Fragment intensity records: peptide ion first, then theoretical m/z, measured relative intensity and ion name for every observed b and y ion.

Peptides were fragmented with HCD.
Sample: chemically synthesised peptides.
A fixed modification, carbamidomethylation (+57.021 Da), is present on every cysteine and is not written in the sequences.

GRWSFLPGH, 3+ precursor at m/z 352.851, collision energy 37
156.077[100] y1;
213.098[42] y2;
214.130[16] b2;
310.151[34] y3;
487.241[14] b4;
634.310[11] b5

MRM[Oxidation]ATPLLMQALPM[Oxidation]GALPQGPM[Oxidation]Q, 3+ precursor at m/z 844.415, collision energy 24
147.076[43] y1;
391.165[19] y3;
448.186[23] y4;
465.749[9] b8++;
531.269[6] b9++;
595.298[24] b10++;
607.269[12] b5;
630.817[100] b11++;
673.297[59] y6;
687.359[17] b12++;
817.406[10] b7;
873.432[10] b16++;
929.974[16] b17++;
930.490[24] b8;
1061.530[11] b9;
1071.041[7] b20++;
1158.528[65] y11;
1260.626[13] b11;
1373.710[29] b12

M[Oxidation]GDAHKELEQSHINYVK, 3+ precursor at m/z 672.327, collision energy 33
147.113[100] y1;
205.064[29] b2;
246.181[32] y2;
320.091[31] b3;
387.219[23] y6++;
391.128[9] b4;
393.166[9] b7++;
409.245[13] y3;
430.735[15] y7++;
449.708[9] b8++;
494.764[10] y8++;
514.229[13] b9++;
523.287[43] y4;
528.187[17] b5;
559.285[9] y9++;
578.259[4] b10++;
615.828[10] y10++;
621.775[3] b11++;
636.372[36] y5;
656.282[12] b6;
680.349[13] y11++;
690.304[46] b12++;
744.396[34] y12++;
746.846[35] b13++;
773.430[34] y6;
785.325[11] b7;
803.868[76] b14++;
812.926[19] y13++;
848.444[14] y14++;
860.462[37] y7;
885.399[53] b15++;
898.409[9] b8;
934.469[17] y16++;
934.933[32] b16++;
988.521[19] y8;
1027.451[11] b9;
1117.564[15] y9;
1155.510[9] b10;
1242.542[11] b11;
1359.690[6] y11

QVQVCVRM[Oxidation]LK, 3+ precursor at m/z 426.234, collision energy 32
147.113[80] y1;
228.134[35] b2;
260.197[16] y2;
282.170[6] y4++;
331.705[10] y5++;
407.232[5] y3;
411.720[88] y6++;
461.254[100] y7++;
509.252[9] b8++;
525.283[72] y8++;
563.333[17] y4;
565.794[10] b9++;
662.402[14] y5;
822.432[50] y6;
921.501[15] y7

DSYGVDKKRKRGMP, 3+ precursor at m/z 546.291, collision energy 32
116.071[20] y1;
203.066[9] b2;
423.151[2] b4;
436.766[1] y7++;
500.813[15] y8++;
525.272[2] b9++;
558.327[13] y9++;
607.861[10] y10++;
636.372[100] y11++;
717.904[58] y12++;
761.420[5] y13++

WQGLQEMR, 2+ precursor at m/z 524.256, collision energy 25
175.119[3] y1;
306.159[8] y2;
315.145[25] b2;
372.167[4] b3;
431.216[4] y7++;
435.202[5] y3;
485.251[2] b4;
563.261[9] y4;
676.345[6] y5;
733.366[100] y6;
742.352[1] b6;
861.425[16] y7

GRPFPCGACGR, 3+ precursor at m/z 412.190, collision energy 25
175.119[15] y1;
214.130[5] b2;
278.156[33] b5++;
358.171[5] b6++;
386.682[6] b7++;
389.160[20] y7++;
392.171[29] y3;
458.251[79] b4;
463.208[17] y4;
520.230[100] y5;
680.260[37] y6;
772.356[4] b7;
777.313[5] y7

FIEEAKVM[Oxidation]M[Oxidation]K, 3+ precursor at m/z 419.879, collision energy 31
147.113[100] y1;
261.160[24] b2;
294.148[18] y2;
370.196[24] y6++;
409.226[24] b7++;
434.717[24] y7++;
441.184[16] y3;
499.238[85] y8++;
540.252[30] y4;
555.780[36] y9++;
668.347[21] y5;
739.384[19] y6;
868.427[20] y7

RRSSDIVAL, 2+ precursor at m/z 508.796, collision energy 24
132.102[8] y1;
203.139[20] y2;
301.654[100] b5++;
358.196[13] b6++;
407.730[60] b7++;
415.292[7] y4;
443.249[78] b8++;
487.274[7] b4;
602.300[16] b5;
814.453[8] b7

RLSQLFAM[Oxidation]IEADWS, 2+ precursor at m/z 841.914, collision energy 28
292.129[32] y2;
357.224[2] b3;
407.156[3] y3;
408.740[10] b7++;
482.258[29] b8++;
485.283[7] b4;
538.800[7] b9++;
598.367[28] b5;
603.321[11] b10++;
607.236[3] y5;
696.353[3] b12++;
745.436[37] b6;
789.393[12] b13++;
816.473[30] b7;
963.508[52] b8;
1076.592[30] b9;
1205.635[31] b10;
1276.672[25] b11;
1391.699[100] b12

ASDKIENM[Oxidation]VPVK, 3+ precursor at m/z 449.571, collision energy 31
147.113[38] y1;
159.076[24] b2;
172.121[1] y3++;
246.181[9] y2;
258.145[2] b5++;
322.666[2] b6++;
343.234[100] y3;
379.688[5] b7++;
442.302[20] y4;
453.205[12] b8++;
515.282[7] b5;
537.305[25] y9++;
589.338[10] y5;
594.818[34] y10++;
638.334[78] y11++;
644.325[7] b6;
703.381[15] y6;
758.368[13] b7;
832.423[37] y7;
905.403[6] b8;
945.507[25] y8

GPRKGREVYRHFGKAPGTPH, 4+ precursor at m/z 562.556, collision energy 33
155.081[3] b2;
156.077[41] y1;
253.130[60] y2;
254.629[4] y5++;
326.704[7] b6++;
391.225[2] b7++;
400.563[2] b10+++;
495.272[9] b12+++;
508.251[5] y5;
514.280[2] b13+++;
556.978[8] b14+++;
580.657[8] b15+++;
600.341[4] b10++;
613.008[6] b16+++;
632.015[18] b17+++;
646.347[2] y17+++;
665.698[100] b18+++;
698.049[6] b19+++;
698.380[10] y18+++;
770.916[4] b13++;
834.963[2] b14++;
870.482[2] b15++

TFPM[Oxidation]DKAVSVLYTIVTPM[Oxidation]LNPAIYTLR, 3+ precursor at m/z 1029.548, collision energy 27
175.119[17] y1;
249.123[9] b2;
546.773[6] b10++;
552.314[13] y4;
603.315[15] b11++;
604.329[8] y10++;
652.855[53] y11++;
684.847[10] b12++;
703.379[17] y12++;
735.371[18] b13++;
833.488[23] y7;
891.971[4] b16++;
906.439[12] b8;
941.511[7] y16++;
947.531[11] y8;
998.053[6] y17++;
1060.615[7] y9;
1070.557[5] b19++;
1092.539[13] b10;
1205.623[11] b11;
1304.703[100] y11;
1368.687[5] b12;
1405.751[39] y12;
1469.734[5] b13;
1504.819[27] y13

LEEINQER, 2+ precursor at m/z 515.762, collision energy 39
175.119[100] y1;
243.134[45] b2;
304.162[7] y2;
372.177[7] b3;
432.220[8] y3;
546.263[46] y4;
599.304[8] b5;
659.347[41] y5;
788.390[86] y6;
917.432[37] y7